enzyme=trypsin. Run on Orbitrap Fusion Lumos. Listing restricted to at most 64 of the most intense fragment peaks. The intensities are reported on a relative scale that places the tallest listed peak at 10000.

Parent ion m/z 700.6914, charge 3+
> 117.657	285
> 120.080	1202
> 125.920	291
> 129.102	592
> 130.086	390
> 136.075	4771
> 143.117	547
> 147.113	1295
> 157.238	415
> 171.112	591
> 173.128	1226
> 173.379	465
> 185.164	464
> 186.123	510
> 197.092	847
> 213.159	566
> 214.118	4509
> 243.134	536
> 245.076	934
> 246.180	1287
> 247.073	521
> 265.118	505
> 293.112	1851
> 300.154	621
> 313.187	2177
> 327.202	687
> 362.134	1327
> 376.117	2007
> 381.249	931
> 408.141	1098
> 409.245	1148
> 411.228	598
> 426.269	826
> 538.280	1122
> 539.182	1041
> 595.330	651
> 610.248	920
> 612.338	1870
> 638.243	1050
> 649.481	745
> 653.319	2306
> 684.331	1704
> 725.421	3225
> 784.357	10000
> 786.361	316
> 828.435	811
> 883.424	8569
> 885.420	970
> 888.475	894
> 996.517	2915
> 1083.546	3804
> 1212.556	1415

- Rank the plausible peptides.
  {"VNVIEGIYESLVMDEYVK": 0.99}

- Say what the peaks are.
  y6: 784.357
y7: 883.424
imm(Y): 136.075
b2: 214.118
y9: 1083.546
b7: 725.421
y8: 996.517
y5: 653.319
b3: 313.187
internal-MDE: 376.117
b6: 612.338
internal-YE: 293.112
y1: 147.113
y2: 246.180
y3: 409.245
y4: 538.280
internal-DEY: 408.141
internal-MDEY: 539.182
y15-H2O++: 885.420
internal-DE: 245.076
b8: 888.475
b2-NH3: 197.092
b4: 426.269
internal-NVI: 327.202
internal-IEG: 300.154
y1-H2O: 129.102
internal-GI: 171.112
internal-VI: 213.159
internal-GI-CO: 143.117
internal-IE: 243.134
internal-MD: 247.073
a2: 186.123
internal-YE-CO: 265.118
internal-VI-CO: 185.164
y1-NH3: 130.086